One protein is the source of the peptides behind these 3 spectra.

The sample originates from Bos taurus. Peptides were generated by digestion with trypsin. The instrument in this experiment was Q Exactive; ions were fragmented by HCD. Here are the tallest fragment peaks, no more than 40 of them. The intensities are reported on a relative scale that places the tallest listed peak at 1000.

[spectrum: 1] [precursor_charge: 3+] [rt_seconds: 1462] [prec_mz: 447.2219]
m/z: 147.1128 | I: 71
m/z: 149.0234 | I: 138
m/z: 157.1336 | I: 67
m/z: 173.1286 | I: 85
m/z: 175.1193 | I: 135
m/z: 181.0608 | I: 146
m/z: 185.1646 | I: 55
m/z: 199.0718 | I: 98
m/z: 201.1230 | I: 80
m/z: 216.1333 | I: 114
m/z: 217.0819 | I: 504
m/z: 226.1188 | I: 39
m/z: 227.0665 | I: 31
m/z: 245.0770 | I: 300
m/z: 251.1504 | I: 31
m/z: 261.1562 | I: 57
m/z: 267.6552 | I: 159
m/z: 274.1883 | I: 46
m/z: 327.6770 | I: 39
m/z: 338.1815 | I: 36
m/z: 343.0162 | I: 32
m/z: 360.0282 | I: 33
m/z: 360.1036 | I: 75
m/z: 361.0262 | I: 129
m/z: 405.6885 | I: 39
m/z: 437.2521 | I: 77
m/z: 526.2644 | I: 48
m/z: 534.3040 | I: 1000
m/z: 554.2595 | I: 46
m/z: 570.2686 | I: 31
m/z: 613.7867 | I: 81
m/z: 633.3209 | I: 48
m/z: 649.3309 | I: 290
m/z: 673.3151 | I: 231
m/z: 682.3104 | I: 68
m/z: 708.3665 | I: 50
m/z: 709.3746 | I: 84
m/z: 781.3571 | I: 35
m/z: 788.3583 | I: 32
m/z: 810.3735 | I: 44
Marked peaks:
147.1128  y(1)
261.1562  y(2)
673.3151  y(6)
810.3735  y(7)
405.6885  y(7)²⁺
570.2686  y(10)²⁺
613.7867  y(11)²⁺
201.1230  b(2)
649.3309  b(6)-H2O
173.1286  a(2)
338.1815  int(SLH)
Candidate peptides:
1. LSESLHPADENK (99%)

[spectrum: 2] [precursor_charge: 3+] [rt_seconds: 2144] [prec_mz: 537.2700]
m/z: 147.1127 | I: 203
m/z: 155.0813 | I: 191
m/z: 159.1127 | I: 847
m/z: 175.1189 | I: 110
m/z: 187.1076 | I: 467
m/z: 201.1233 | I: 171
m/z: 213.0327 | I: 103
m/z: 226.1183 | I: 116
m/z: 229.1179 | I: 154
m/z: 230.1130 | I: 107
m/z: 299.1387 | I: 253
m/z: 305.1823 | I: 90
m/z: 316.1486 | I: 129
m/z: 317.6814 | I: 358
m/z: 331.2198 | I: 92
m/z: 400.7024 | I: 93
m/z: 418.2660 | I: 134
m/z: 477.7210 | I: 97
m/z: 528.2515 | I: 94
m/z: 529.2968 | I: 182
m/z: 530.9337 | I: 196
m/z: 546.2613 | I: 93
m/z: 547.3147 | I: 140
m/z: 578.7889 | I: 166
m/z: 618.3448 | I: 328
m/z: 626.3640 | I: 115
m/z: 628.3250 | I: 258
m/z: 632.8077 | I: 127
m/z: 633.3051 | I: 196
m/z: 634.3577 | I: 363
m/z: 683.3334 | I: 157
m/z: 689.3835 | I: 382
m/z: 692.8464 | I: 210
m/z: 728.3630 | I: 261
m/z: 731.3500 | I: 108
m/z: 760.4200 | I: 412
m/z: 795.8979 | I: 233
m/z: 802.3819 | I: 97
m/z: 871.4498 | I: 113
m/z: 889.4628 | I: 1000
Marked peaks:
175.1189  y(1)
331.2198  y(2)
400.7024  y(7)²⁺
578.7889  y(10)²⁺
628.3250  y(11)²⁺
692.8464  y(12)²⁺
728.3630  y(13)²⁺
155.0813  b(2)
226.1183  b(3)
Candidate peptides:
1. GPAEVENIPADADRR (99%)

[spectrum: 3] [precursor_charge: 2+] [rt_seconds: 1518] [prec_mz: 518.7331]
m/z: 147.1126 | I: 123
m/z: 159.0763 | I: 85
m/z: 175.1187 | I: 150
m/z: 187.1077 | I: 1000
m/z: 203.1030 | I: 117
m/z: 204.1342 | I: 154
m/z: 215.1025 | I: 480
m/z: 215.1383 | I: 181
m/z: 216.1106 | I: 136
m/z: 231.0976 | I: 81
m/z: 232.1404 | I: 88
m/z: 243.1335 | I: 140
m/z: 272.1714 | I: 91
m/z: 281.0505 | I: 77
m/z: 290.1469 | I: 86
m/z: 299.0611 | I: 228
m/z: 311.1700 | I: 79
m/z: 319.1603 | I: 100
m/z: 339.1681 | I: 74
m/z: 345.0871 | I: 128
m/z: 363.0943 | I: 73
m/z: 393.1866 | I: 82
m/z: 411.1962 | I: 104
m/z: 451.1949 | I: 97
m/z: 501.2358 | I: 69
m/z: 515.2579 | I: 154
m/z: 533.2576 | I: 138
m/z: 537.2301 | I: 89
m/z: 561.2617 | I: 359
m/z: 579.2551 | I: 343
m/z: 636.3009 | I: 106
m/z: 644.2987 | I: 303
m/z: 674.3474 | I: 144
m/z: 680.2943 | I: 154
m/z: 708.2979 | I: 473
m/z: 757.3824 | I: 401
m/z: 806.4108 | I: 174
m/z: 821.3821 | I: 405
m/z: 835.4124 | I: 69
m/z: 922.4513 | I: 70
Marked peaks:
147.1126  y(1)
204.1342  y(2)
319.1603  y(3)
533.2576  y(5)
680.2943  y(6)
187.1077  y(2)-NH3
339.1681  b(4)-H2O
159.0763  a(2)
Candidate peptides:
1. EGGLM[+15.9949]DVDGK (99%)
Likely co-fragmented peptide: DVLEQM[+15.9949]ER [z=2] - y(1) 175.1187, b(2) 215.1025, y(3) 451.1949, y(4) 579.2551, y(5) 708.2979, y(6) 821.3821

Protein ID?
Biorientation of chromosomes in cell division 1 like 1 (BOD1L1, A0AAA9T5M5).